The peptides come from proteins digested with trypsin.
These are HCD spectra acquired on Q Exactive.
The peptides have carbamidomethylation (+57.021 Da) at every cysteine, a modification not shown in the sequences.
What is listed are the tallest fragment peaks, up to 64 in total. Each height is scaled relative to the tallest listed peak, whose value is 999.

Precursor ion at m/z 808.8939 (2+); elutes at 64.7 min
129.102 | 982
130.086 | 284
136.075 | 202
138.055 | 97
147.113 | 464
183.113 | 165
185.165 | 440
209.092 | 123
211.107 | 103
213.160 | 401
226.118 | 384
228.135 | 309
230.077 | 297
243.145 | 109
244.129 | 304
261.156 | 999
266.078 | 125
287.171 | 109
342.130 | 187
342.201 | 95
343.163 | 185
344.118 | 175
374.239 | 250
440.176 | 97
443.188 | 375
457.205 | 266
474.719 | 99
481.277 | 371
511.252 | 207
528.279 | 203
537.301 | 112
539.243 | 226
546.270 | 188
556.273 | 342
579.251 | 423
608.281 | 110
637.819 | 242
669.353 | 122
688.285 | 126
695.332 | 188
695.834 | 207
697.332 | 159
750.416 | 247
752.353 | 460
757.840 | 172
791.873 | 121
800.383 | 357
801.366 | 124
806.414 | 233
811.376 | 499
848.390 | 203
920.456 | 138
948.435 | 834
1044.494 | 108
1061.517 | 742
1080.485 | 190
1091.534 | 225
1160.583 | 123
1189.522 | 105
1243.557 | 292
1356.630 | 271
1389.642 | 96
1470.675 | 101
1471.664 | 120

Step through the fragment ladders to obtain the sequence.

The 2+ precursor at m/z 808.8939 corresponds to a neutral mass of 1615.773 Da.

y series, read from the C-terminus, beginning at water plus a proton (19.018):
y1 147.113: +128.095 = K
y2 261.156: +114.043 = N
y3 374.239: +113.083 = L/I
y4 537.301: +163.062 = Y
y5 697.332: +160.031 = C(+57.02)
y6 811.376: +114.044 = N
y7 948.435: +137.059 = H
y8 1061.517: +113.082 = L/I
y9 1160.583: +99.066 = V
y11 1389.642: +229.059 = perhaps D + N (order unknown)
Taking the last y ion from MH+ leaves 227.14 = perhaps A + R, or L/I + N, or Q + V (order unknown)

b series from the N-terminal end, starting value H+ (1.007):
b2 228.135: +227.128 = perhaps A + R, or L/I + N, or Q + V (order unknown)
b3 343.163: +115.028 = D
b4 457.205: +114.042 = N
b5 556.273: +99.068 = V
b6 669.353: +113.080 = L/I
b7 806.414: +137.061 = H
b8 920.456: +114.042 = N
b9 1080.485: +160.029 = C(+57.02)
b10 1243.557: +163.072 = Y
b11 1356.630: +113.073 = L/I
b12 1470.675: +114.045 = N
Between the last b ion and the whole peptide (MH+ - H2O): 128.09 = K

The steps fix <227.128>DNVLHNCYLNK, where a mass stands for residues that they leave open. L stands for leucine or isoleucine, which have the same mass.

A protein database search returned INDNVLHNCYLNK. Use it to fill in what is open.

IN accounts for the 227.128 gap (calc. 227.127).
Peptide mass: 1615.778 Da (calculated).

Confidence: almost certain, 99%
Assignments:
| m/z | ion |
|---|---|
| 261.156 | y2 |
| 129.102 | y1-H2O |
| 948.435 | y7 |
| 1061.517 | y8 |
| 811.376 | y6 |
| 147.113 | y1 |
| 752.353 | y12++ |
| 185.165 | internal VL-CO |
| 213.160 | internal VL |
| 443.188 | internal NDNV |
| 800.383 | precursor-NH3++ |
| 556.273 | b5 |
| 228.135 | b2 |
| 244.129 | y2-NH3 |
| 230.077 | internal ND |
| 1243.557 | b10 |
| 130.086 | y1-NH3 |
| 1356.630 | b11 |
| 457.205 | b4 |
| 374.239 | y3 |
| 637.819 | y10++ |
| 806.414 | b7 |
| 539.243 | b5-NH3 |
| 695.834 | y11++ 13C |
| 528.279 | a5 |
| 136.075 | Y immonium |
| 1080.485 | b9 |
| 695.332 | y11++ |
| 343.163 | b3 |
| 344.118 | internal NDN |
| 697.332 | y5 |
| 920.456 | b8 |
| 1160.583 | y9 |
| 669.353 | b6 |
| 537.301 | y4 |
| 243.145 | y2-H2O |
| 1044.494 | y8-NH3 |
| 211.107 | b2-NH3 |
| 1470.675 | b12 |
| 474.719 | y7++ |
| 440.176 | b4-NH3 |
| 1389.642 | y11 |